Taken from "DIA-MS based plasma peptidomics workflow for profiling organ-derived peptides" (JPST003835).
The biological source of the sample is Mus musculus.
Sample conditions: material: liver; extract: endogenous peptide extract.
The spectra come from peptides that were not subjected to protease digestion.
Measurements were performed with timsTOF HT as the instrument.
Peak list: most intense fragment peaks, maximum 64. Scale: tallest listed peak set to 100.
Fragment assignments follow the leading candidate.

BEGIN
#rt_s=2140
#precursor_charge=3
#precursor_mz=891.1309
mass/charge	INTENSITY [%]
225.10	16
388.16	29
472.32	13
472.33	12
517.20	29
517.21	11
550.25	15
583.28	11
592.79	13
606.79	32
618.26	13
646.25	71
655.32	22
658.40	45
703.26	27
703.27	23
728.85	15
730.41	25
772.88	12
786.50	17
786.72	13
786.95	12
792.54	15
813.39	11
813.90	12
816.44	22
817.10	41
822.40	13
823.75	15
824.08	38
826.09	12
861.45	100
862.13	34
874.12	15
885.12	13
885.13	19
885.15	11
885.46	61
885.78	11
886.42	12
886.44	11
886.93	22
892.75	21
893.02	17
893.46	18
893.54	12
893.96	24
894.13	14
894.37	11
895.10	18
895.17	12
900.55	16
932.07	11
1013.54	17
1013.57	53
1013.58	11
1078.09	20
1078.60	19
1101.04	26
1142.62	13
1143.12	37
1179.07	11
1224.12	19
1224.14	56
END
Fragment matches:
225.10 b_2
388.16 b_3
472.33 y_4
517.20 b_4
550.25 b_10^2
606.79 b_11^2
618.26 a_5
646.25 b_5
655.32 b_12^2
658.40 y_5
703.27 b_6
728.85 b_13^2
730.41 y_12^2
786.50 y_6
786.95 y_13^2
813.39 b_15-17^2
816.44 y_21^3
885.12 p-18^3
885.46 p-17^3
886.42 b_16^2
900.55 y_7
1013.57 y_18^2
1078.09 y_19^2
1142.62 y_20^2
1224.14 y_21^2
Potential peptides: {"SHYEEGPGKNLPFSVENKWRLLA": "99%"}
Modifications: none
Chemical formula: C122H183N33O35
Precursor error: +5.8 ppm
Share of listed intensity explained: 46%
Cleavages seen: 13 of 22
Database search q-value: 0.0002
Taxon: Mus musculus
Observed mass: 2670.371 Da
Order not fixed by the main ion series: S1-H2, P7-N10, S14-E16, R20-A23